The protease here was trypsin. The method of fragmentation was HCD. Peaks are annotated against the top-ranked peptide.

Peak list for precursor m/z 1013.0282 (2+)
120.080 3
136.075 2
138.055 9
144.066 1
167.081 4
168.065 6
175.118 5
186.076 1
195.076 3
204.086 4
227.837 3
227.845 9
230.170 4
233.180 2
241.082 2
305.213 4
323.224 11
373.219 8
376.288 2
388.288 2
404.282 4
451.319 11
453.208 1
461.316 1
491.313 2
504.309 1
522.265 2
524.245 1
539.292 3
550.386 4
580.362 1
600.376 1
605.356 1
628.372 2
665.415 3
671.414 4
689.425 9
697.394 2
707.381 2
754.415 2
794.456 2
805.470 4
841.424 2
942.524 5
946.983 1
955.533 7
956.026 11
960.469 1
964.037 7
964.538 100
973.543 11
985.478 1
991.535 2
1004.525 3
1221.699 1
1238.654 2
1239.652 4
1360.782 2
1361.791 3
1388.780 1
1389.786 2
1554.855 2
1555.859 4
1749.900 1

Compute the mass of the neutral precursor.
A neutral mass of 2024.042 Da follows from (m/z − 1.00728) × 2.

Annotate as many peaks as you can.
175.12 y1, 373.22 y3, 461.32 b1, 689.43 b3, 1388.78 b10, 1749.90 b13, 539.29 y5-H3PO4, 707.38 y7-H3PO4, 1238.65 y12-H3PO4, 671.41 b3-H2O, 1554.86 b12-H3PO4, 1360.78 a10, 964.04 parent-H3PO4^2+, 120.08 imm F, 305.21 whole tag, 1361.79 a10 iso1, 1389.79 b10 iso1

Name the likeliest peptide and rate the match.
[TMTpro]-RIDFTPVSPAPS[Phospho]PTR (prob. 98%)

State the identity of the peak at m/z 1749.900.
m/z 1749.900, ion b13, the first 13 residues (RIDFTPVSPAPSP), charge 1+.

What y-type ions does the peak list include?
y1 and y3.

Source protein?
PABIR family member 2 (PABIR2, Q7Z309), residues 108 to 122.